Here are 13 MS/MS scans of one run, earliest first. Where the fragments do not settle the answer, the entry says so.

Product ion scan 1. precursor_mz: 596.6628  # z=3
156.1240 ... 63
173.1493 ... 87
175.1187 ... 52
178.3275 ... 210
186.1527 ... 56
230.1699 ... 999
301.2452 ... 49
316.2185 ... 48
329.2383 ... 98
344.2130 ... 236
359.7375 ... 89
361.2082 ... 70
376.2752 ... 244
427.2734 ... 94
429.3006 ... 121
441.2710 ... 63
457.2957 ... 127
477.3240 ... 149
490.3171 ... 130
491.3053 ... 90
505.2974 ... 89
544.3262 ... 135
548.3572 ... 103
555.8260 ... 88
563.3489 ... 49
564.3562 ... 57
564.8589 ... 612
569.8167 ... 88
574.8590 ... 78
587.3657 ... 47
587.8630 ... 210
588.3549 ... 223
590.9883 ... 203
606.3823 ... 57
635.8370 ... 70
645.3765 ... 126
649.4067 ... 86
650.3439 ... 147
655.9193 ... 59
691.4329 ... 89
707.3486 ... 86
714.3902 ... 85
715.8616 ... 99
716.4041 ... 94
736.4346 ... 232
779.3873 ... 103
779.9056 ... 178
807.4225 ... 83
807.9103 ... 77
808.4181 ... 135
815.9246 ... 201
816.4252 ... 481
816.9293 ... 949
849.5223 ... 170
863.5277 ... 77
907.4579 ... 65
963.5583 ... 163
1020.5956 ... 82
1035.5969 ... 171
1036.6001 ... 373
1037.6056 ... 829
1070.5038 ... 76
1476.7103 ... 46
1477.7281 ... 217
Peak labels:
  230.1699 intact tag
  376.2752 y1
  590.9883 p-NH3^3+
  650.3439 y3
  490.3171 y2
  779.3873 y4
  359.7375 b2^2+
  505.2974 b4^2+
  569.8167 b5^2+
  714.3902 y7^2+
  863.5277 b3-H2O
  1070.5038 y6
  361.2082 b1
  907.4579 y5
  441.2710 b3^2+
Leading candidate: [+229.1629]-MK[+229.1629]YQEC[+57.0215]NK[+229.1629] (probable, 90%)
Intensity explained: 23%
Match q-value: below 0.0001
Species: Homo sapiens
Further peaks fit a co-eluting peptide: [+229.1629]-NLSTATK[+229.1629], 2+, precursor 596.87. Ions: b2 457.2957, y2 477.3240, b3 544.3262, y3 548.3572, b4 645.3765, y4 649.4067, y5 736.4346, y6 849.5223

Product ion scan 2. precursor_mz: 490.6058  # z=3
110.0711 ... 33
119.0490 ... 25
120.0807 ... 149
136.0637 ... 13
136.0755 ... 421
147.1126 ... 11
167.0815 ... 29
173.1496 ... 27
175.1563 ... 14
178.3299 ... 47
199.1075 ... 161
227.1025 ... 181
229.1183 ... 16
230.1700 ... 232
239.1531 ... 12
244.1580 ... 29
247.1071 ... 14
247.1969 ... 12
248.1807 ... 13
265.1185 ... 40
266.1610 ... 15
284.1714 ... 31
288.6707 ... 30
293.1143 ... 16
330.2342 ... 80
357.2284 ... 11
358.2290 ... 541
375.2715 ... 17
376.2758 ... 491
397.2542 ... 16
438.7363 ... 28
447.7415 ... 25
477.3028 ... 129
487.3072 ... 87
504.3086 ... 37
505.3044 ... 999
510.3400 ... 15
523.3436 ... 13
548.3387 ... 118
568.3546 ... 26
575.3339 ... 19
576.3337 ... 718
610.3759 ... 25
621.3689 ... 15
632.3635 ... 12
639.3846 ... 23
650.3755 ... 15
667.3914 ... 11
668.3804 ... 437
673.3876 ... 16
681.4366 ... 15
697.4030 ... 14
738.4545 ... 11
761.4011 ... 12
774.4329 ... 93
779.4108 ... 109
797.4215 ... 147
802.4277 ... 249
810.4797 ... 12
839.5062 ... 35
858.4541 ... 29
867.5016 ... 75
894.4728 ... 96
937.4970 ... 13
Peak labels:
  576.3337 b3
  358.2290 b1
  376.2758 y1
  668.3804 y3
  136.0755 imm Y
  802.4277 b5
  230.1700 intact tag
  227.1025 int(PE)
  199.1075 int(PE-CO)
  120.0807 imm F
  797.4215 y4
  477.3028 a2
  548.3387 a3
  779.4108 y4-H2O
  894.4728 y5
  774.4329 a5
  487.3072 y2-H2O
  330.2342 a1
  265.1185 int(EY-CO)
  244.1580 y2-H2O^2+
  438.7363 y5-H2O^2+
  447.7415 y5^2+
  673.3876 b4
  293.1143 int(EY)
  650.3755 y3-H2O
Leading candidate: [+229.1629]-QFAPEYEK[+229.1629] (secure, 99%)
Intensity explained: 72%
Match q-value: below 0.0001
Species: Homo sapiens

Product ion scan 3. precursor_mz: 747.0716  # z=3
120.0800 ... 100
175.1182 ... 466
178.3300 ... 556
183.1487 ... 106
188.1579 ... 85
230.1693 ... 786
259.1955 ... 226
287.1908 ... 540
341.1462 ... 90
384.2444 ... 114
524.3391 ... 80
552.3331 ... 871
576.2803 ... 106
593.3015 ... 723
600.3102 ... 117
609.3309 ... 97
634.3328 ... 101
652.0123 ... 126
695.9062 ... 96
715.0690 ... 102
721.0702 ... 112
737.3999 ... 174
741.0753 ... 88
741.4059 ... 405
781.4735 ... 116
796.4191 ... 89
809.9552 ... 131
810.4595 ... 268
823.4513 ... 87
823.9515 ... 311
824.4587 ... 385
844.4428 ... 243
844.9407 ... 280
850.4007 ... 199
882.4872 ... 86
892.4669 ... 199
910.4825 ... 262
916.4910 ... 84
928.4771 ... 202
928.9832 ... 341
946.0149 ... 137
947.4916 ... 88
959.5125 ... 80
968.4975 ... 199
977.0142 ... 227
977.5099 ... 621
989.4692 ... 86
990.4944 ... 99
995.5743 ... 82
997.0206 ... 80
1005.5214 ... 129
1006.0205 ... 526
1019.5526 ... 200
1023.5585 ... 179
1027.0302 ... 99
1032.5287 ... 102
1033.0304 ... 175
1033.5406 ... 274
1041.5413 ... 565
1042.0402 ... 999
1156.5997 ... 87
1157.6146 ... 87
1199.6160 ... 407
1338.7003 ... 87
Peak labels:
  552.3331 b4
  230.1693 intact tag
  593.3015 y5
  287.1908 b1
  175.1182 y1
  1199.6160 y10-NH3
  741.4059 p-NH3^3+
  824.4587 b14^2+ isotope
  928.9832 y17^2+ isotope
  823.9515 b14^2+
  844.9407 y15^2+ isotope
  1033.5406 b18^2+ isotope
  910.4825 b8
  844.4428 y15^2+
  977.0142 y18^2+
  259.1955 a1
  928.4771 y17^2+
  850.4007 y7
  892.4669 b8-H2O
  968.4975 y18-NH3^2+
  1023.5585 b9
  1033.0304 b18^2+
  600.3102 y10-NH3^2+
  384.2444 b2
  576.2803 y5-NH3
  120.0800 imm F
  741.0753 p-H2O^3+
  823.4513 b7
  882.4872 a8
  989.4692 y8-NH3
  995.5743 a9
  959.5125 b17^2+
  524.3391 a4
Leading candidate: [+229.1629]-GPPAPSSSLPIRQEPSSFR (secure, 99%)
Intensity explained: 59%
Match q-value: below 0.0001
Species: Homo sapiens

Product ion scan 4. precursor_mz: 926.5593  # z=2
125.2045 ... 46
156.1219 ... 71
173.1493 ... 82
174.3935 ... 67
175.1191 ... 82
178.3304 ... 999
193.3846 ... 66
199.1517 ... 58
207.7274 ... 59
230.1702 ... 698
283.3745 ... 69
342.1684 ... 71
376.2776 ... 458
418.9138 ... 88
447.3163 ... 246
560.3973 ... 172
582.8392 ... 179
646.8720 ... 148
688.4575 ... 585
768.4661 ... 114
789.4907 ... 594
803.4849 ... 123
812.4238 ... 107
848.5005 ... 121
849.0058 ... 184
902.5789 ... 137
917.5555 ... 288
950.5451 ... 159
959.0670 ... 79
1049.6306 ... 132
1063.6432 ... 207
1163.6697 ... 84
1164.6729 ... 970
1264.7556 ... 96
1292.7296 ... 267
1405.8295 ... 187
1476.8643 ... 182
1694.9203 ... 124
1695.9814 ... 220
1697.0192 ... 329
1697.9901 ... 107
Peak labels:
  1164.6729 b6
  230.1702 intact tag
  789.4907 b3
  688.4575 y4
  376.2776 y1
  917.5555 p-H2O^2+
  1292.7296 b7
  447.3163 y2
  1063.6432 y7
  1405.8295 b8
  1476.8643 b9
  582.8392 b6^2+
  560.3973 y3
  950.5451 y6
  646.8720 b7^2+
  902.5789 b4
  1049.6306 b5
  803.4849 y5
  768.4661 y9^2+
Leading candidate: [+229.1629]-SK[+229.1629]DIFDQLAK[+229.1629] (secure, 99%)
Intensity explained: 65%
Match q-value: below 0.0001
Species: Homo sapiens

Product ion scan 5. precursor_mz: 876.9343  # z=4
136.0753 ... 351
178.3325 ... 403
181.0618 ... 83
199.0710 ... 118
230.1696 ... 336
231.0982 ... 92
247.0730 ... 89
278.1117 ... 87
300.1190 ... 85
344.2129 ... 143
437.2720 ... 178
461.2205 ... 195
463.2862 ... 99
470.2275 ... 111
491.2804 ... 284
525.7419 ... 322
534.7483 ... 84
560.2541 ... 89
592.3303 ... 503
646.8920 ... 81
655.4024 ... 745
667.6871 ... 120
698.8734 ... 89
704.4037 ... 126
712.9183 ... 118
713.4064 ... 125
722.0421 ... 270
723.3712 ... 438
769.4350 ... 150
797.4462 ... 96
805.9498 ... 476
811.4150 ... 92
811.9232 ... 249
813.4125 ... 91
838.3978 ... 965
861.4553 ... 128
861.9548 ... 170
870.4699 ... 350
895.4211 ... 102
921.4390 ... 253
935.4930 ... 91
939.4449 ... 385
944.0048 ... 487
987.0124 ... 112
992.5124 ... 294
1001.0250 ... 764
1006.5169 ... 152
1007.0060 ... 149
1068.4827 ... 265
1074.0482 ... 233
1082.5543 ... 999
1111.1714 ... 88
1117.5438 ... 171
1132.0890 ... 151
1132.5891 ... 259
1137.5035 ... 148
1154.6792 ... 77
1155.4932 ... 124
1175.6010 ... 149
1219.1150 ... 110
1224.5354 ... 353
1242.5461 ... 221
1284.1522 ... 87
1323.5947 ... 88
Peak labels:
  1082.5543 y13^2+
  838.3978 b5
  1001.0250 y12^2+
  655.4024 y6^2+
  592.3303 b3
  944.0048 y11^2+
  805.9498 y9^2+
  723.3712 b4
  939.4449 b6
  1224.5354 b9-H2O
  136.0753 imm Y
  870.4699 y10^2+
  230.1696 intact tag
  992.5124 y12-NH3^2+
  491.2804 b2
  722.0421 y13^3+
  1068.4827 b7
  1132.5891 y14^2+ isotope
  921.4390 b6-H2O
  1074.0482 y13-NH3^2+
  1242.5461 b9
  437.2720 y6^3+
  861.9548 y10-NH3^2+
  1132.0890 y14^2+
  1175.6010 y15^2+
  1137.5035 b8-H2O
  344.2129 b1
  861.4553 y10-H2O^2+
  704.4037 y7-NH3^2+
  667.6871 y12^3+
  712.9183 y7^2+
  1219.1150 y16^2+
  463.2862 a2
  231.0982 int(TE)
  935.4930 y11-NH3^2+
  247.0730 int(MD)
  1323.5947 b10-H2O
  278.1117 int(YN)
  646.8920 y6-NH3^2+
Leading candidate: [+229.1629]-NFTMDTESSVYNFEGEDYREK[+229.1629]QK[+229.1629] (secure, 99%)
Intensity explained: 77%
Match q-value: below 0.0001
Species: Homo sapiens

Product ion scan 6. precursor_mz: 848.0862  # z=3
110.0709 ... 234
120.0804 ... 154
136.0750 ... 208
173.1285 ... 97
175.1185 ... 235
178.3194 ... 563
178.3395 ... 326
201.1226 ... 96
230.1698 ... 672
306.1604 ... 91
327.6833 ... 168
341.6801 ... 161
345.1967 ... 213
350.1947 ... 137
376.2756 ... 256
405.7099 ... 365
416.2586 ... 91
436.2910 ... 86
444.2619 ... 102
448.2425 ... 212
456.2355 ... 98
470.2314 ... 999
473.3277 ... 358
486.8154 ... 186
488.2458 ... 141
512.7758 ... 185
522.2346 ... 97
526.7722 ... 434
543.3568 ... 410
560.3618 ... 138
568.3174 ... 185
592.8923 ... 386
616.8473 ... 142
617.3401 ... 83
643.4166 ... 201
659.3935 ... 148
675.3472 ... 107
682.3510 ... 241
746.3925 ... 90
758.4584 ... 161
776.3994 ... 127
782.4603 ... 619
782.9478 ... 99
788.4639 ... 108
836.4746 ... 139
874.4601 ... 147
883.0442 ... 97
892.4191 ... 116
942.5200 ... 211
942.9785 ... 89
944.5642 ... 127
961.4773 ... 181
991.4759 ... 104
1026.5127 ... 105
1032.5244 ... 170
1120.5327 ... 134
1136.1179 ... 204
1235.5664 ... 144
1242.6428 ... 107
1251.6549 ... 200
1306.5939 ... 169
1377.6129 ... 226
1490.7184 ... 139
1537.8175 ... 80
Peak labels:
  470.2314 b6^2+
  230.1698 intact tag
  526.7722 b7^2+
  405.7099 b5^2+
  682.3510 b4
  175.1185 y1
  110.0709 imm H
  1377.6129 y12
  448.2425 b2
  1306.5939 y11
  341.6801 b4^2+
  1235.5664 y10
  1490.7184 y13
  1120.5327 y9
  892.4191 y7
  991.4759 y8
  522.2346 y4
  306.1604 y2
Leading candidate: [+229.1629]-SMPHQEILAADEVLQESEMR (secure, 99%)
Intensity explained: 36%
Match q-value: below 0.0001
Species: Homo sapiens

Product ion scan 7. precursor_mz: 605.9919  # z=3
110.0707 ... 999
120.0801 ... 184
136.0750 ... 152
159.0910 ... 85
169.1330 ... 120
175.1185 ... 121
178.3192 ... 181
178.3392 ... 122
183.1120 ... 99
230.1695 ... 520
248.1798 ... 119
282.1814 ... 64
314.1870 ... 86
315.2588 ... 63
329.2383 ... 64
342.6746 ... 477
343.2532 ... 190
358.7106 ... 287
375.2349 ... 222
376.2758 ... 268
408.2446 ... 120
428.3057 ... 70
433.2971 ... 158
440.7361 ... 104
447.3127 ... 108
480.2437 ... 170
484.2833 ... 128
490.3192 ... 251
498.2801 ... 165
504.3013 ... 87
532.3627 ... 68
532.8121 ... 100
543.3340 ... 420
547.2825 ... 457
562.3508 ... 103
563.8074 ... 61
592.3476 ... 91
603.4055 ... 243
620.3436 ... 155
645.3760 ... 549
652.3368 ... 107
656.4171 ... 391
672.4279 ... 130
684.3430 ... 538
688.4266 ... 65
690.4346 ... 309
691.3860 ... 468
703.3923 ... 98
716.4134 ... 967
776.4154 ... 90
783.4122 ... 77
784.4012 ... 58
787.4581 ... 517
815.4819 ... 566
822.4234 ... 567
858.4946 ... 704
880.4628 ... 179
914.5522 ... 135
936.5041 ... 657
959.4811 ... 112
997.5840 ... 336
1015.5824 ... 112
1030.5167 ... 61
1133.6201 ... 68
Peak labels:
  110.0707 imm H
  936.5041 b6
  684.3430 y6
  230.1695 intact tag
  342.6746 y6^2+
  547.2825 y5
  690.4346 b4
  490.3192 b2
  603.4055 b3
  375.2349 y3
  343.2532 b1
  120.0801 imm F
  880.4628 y8
  672.4279 b4-H2O
  175.1185 y1
  440.7361 y8^2+
  783.4122 y7
  315.2588 a1
Leading candidate: [+229.1629]-LFLSMDPVHGDISR (secure, 99%)
Intensity explained: 37%
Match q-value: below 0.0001
Species: Homo sapiens

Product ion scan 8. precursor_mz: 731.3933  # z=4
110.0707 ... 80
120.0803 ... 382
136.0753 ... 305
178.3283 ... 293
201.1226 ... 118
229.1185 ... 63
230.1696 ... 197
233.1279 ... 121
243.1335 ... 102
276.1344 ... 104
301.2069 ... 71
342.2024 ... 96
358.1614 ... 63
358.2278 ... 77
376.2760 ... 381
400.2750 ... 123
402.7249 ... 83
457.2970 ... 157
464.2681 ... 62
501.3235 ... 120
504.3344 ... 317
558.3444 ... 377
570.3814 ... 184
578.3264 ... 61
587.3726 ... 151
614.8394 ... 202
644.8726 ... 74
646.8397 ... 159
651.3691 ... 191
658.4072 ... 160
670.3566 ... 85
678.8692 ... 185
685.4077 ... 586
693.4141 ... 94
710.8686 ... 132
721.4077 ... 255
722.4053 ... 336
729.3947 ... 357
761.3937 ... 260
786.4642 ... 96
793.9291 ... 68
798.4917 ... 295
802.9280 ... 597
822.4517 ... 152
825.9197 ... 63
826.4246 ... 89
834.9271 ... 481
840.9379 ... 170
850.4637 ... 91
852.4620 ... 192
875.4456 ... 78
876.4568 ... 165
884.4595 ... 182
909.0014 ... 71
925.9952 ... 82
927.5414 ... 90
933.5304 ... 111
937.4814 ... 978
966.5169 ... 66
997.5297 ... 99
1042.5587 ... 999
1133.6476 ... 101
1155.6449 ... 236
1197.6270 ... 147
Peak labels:
  1042.5587 b7
  802.9280 y12-CH4SO^2+
  685.4077 b4
  834.9271 y12^2+
  120.0803 imm F
  729.3947 y11-CH4SO^2+
  798.4917 b5
  761.3937 y11^2+
  1155.6449 b8
  614.8394 y9-CH4SO^2+
  230.1696 intact tag
  852.4620 y13-CH4SO^2+
  678.8692 y10-CH4SO^2+
  570.3814 b3
  884.4595 y13^2+
  646.8397 y9^2+
  457.2970 b2
  710.8686 y10^2+
  342.2024 int(LDL)
  927.5414 b6
  826.4246 y12-H2O^2+ isotope
  110.0707 imm H
  358.2278 b1
  358.1614 int(DLE)
  825.9197 y12-H2O^2+
Leading candidate: [+229.1629]-QVLDLEDLVFTQGSHFM[+15.9949]ANK[+229.1629]R (secure, 99%)
Intensity explained: 49%
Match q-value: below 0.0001
Species: Homo sapiens
Further peaks fit a co-eluting peptide: [+229.1629]-AVTGYTDPYTGQQISLFQAM[+15.9949]QK[+229.1629], 4+, precursor 731.13. Ions: y1 376.2760, b2 400.2750, b3 501.3235, y2 504.3344, b4 558.3444, y3 651.3691, b5 721.4077, y4 722.4053, b6 822.4517, y5 850.4637, b7 937.4814, y6 997.5297

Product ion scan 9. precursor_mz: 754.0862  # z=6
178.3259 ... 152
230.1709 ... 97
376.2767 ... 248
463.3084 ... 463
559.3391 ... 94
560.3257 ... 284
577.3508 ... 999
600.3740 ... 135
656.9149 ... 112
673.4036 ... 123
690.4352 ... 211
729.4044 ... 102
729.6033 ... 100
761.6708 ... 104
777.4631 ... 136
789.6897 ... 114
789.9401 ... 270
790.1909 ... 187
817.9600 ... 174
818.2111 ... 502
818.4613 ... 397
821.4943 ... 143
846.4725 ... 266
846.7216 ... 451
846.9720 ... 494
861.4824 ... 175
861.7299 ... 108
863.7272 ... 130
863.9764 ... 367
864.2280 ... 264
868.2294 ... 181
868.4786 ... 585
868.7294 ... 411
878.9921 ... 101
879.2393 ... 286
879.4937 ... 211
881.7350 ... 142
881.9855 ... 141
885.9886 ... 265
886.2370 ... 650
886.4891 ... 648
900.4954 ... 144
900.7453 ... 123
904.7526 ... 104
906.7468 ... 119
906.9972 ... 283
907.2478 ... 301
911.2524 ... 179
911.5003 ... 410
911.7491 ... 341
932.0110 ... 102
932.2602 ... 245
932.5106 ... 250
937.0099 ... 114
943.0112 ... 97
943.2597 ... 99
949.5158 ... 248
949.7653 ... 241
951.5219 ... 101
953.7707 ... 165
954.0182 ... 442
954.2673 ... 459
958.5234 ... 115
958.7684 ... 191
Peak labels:
  577.3508 y3
  463.3084 y2
  560.3257 y3-NH3
  376.2767 y1
  690.4352 y4
  861.4824 y6-NH3
  821.4943 b11^2+
  777.4631 y5
  600.3740 b7^2+
  673.4036 y4-NH3
  656.9149 b8^2+
  230.1709 intact tag
  559.3391 y3-H2O
Leading candidate: [+229.1629]-ALEK[+229.1629]GIEILTDMSRPVELSDRETLLNSATTSLNSK[+229.1629] (probable, 90%)
Intensity explained: 20%
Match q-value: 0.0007
Species: Homo sapiens

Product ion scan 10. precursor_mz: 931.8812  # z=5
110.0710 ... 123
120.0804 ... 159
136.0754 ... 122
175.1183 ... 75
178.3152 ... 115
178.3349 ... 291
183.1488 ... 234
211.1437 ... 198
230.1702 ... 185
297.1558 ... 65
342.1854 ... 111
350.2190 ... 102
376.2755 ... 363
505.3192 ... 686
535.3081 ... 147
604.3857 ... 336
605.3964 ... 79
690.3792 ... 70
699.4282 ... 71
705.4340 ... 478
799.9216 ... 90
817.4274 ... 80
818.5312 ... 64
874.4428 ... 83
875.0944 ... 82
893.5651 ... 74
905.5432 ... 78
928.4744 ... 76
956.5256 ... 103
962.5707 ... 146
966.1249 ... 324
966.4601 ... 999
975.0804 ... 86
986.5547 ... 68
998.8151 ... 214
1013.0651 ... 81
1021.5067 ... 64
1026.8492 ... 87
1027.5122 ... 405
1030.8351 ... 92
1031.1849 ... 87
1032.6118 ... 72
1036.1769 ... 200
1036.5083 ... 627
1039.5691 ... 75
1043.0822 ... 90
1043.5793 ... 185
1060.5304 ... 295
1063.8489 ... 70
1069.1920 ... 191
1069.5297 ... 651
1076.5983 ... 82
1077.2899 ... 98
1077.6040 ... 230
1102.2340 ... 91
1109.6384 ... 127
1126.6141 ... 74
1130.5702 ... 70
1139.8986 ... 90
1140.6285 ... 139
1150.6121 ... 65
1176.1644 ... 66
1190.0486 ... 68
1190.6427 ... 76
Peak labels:
  966.4601 b25^3+ isotope
  505.3192 y2
  1069.5297 b28^3+ isotope
  1036.5083 b27^3+ isotope
  705.4340 y4
  376.2755 y1
  604.3857 y3
  966.1249 b25^3+
  1036.1769 b27^3+
  1069.1920 b28^3+
  230.1702 intact tag
  120.0804 imm F
  535.3081 b3
  962.5707 y7
  1109.6384 y8
  110.0710 imm H
  342.1854 int(ANR)
  874.4428 b23^3+
  1076.5983 b19^2+
  817.4274 b6
  905.5432 y6
  928.4744 p-NH3^5+
Leading candidate: [+229.1629]-ASFPQGPIGGANRDISILQC[+57.0215]HGDC[+57.0215]DPLVPLMFGSLTVEK[+229.1629] (probable, 90%)
Intensity explained: 56%
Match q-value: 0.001
Species: Homo sapiens

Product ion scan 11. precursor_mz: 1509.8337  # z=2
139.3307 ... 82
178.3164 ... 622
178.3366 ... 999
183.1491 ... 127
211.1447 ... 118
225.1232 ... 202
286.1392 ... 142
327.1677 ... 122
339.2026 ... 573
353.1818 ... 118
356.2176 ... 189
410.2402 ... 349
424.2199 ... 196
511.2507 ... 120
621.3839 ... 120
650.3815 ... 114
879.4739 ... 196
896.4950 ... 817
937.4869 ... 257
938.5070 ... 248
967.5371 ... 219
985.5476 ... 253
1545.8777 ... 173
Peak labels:
  896.4950 y9
  339.2026 int(PLQ)
  410.2402 int(PLQA)
  967.5371 y10
  225.1232 b2-H2O
  424.2199 int(PPSAA)
  879.4739 y9-NH3
  356.2176 b3
  1545.8777 y16
  286.1392 int(LGD)
  327.1677 int(PSAA)
  353.1818 int(PPSA)
Leading candidate: [+42.0106]-SLLGDPLQALPPSAAPTGPLLAPPAGATLNR (uncertain, 60%) or other (uncertain, 40%)

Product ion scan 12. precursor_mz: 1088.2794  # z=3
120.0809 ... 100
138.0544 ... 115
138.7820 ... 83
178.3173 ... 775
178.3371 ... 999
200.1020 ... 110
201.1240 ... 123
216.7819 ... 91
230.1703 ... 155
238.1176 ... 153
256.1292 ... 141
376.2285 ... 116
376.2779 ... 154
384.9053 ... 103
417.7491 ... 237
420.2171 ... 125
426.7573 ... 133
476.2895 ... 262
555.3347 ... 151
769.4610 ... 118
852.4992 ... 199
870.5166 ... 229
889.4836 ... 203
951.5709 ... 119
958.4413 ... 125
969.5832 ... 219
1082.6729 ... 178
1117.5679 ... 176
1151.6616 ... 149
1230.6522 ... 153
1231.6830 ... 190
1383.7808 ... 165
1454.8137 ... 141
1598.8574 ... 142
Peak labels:
  870.5166 b6
  969.5832 b7
  889.4836 y9
  852.4992 b6-H2O
  1082.6729 b8
  1117.5679 y11
  1383.7808 b11
  230.1703 intact tag
  238.1176 int(PGT-H2O)
  1230.6522 y12
  555.3347 b3
  1151.6616 b9-H2O
  1598.8574 y16
  1454.8137 b12
  256.1292 int(PGT)
  420.2171 y4
  951.5709 b7-H2O
  769.4610 b5
  200.1020 int(AAG)
Leading candidate: [+229.1629]-LPDLTTVISVDAPLPGTLLLDEVVAAGSTR (probable, 90%)
Intensity explained: 46%
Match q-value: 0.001
Species: Homo sapiens

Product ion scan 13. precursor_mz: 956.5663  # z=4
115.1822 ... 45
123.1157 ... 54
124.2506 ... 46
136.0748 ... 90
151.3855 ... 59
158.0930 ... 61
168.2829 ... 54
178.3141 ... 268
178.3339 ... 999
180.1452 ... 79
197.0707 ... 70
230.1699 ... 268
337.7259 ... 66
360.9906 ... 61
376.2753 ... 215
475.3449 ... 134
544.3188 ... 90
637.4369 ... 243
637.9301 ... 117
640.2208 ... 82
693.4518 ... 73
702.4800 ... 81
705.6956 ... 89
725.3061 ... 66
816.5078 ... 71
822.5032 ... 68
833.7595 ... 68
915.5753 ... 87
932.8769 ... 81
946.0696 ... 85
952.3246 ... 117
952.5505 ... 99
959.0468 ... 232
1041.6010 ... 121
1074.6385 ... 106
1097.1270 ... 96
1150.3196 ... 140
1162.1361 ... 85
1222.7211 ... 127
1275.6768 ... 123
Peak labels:
  230.1699 intact tag
  637.4369 y7^2+
  959.0468 b14^2+
  376.2753 y1
  475.3449 y2
  952.3246 p-NH3^4+
  1074.6385 y22^3+
  1097.1270 b16^2+
  136.0748 imm Y
  915.5753 b7
  702.4800 y4
  693.4518 b9^2+
  816.5078 b6
  822.5032 b11^2+
Leading candidate: [+229.1629]-GTTITLVLK[+229.1629]EEASDYLELDTIK[+229.1629]NLVK[+229.1629] (probable, 90%)
Intensity explained: 37%
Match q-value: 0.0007
Species: Homo sapiens

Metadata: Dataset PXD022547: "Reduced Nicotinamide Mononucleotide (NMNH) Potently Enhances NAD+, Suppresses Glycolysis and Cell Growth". The sample material stems from Homo sapiens. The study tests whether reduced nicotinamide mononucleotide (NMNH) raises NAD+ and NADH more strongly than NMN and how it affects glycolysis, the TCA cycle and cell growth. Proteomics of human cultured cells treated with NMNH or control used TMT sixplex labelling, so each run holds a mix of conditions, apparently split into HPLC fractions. Recorded for this sample: material: cultured cells. Cleavage enzyme: trypsin. Peptides were fragmented with HCD and the spectra were recorded on Orbitrap Fusion Lumos.